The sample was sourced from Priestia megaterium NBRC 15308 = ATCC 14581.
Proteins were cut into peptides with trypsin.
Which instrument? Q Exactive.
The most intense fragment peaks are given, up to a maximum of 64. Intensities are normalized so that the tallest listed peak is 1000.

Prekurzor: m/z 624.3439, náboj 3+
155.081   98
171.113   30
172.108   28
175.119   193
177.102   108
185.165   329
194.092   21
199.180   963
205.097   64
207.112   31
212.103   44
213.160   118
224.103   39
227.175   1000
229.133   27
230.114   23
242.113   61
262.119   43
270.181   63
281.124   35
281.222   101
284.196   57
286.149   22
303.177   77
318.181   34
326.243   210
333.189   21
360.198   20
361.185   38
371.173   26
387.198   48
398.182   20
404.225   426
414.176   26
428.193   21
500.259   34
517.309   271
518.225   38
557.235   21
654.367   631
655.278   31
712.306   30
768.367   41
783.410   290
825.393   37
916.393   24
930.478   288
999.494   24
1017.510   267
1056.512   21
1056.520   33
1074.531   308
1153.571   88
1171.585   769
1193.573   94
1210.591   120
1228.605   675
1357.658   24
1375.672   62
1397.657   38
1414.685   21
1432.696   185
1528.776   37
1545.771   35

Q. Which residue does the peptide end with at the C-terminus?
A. That is arginine (R).

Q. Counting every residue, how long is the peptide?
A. 17 residues long.

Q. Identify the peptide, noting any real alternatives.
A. LLVIGFGPGSFEHITQR
Assignment confidence: near certain

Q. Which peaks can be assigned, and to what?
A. y1 at 175.119, y2 at 303.177, y3 at 404.225, y4 at 517.309, y5 at 654.367, y6 at 783.410, y7 at 930.478, y8 at 1017.510, y9 at 1074.531, y10 at 1171.585, y11 at 1228.605, y12 at 1375.672, y13 at 1432.696, y14 at 1545.771, b2 at 227.175, b3 at 326.243, y2-NH3 at 286.149, y3-NH3 at 387.198, y8-H2O at 999.494, y9-H2O at 1056.520, y10-H2O at 1153.571, y11-H2O at 1210.591, y12-H2O at 1357.658, y13-H2O at 1414.685, a2 at 199.180, int. GP at 155.081, int. IG at 171.113, int. GF-CO at 177.102, int. LV-CO at 185.165, int. GF at 205.097, int. GPG at 212.103, int. LV at 213.160, int. PGS-H2O at 224.103, int. TQ at 230.114, int. PGS at 242.113, int. GFG at 262.119, int. VIG at 270.181, int. IGF at 318.181, int. FEH at 414.176, int. PGSFE at 518.225, int. PGSFEH at 655.278

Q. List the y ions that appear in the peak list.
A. y1, y2, y3, y4, y5, y6, y7, y8, y9, y10, y11, y12, y13 and y14.

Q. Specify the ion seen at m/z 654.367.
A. m/z 654.367 is assigned as y5, that is, the last 5 residues (HITQR), charge 1+.

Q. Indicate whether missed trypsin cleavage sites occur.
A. No, none.